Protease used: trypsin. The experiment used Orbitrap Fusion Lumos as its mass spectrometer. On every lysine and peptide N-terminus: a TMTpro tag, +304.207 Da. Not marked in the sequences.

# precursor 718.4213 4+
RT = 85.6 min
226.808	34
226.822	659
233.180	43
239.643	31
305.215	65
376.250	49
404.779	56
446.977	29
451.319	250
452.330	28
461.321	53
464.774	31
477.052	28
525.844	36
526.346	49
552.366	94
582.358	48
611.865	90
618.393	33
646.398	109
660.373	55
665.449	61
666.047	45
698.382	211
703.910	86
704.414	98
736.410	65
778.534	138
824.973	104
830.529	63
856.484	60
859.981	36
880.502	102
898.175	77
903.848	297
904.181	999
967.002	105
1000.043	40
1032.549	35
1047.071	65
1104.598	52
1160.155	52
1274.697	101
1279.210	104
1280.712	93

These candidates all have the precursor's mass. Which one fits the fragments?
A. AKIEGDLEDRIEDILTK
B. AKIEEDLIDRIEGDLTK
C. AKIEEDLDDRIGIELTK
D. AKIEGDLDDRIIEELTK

A, that is, AKIEGDLEDRIEDILTK. Matches (b and y ions) = 15 for A, 9 for B, 9 for C and 10 for D.

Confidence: 0.99
Interpreted peaks:
ion	m/z
intact tag	305.215
b1	376.250
b2(2+)	404.779
y1	451.319
b3(2+)	461.321
b4(2+)	525.844
y2	552.366
b6(2+)	611.865
y8(2+)	646.398
y3	665.449
b13(3+)	698.382
y9(2+)	703.910
y9(2+) M+1	704.414
y4	778.534
y11(2+)	824.973
b10-NH3(2+)	859.981
y14-NH3(2+)	967.002
b13(2+)	1047.071
b15(2+)	1160.155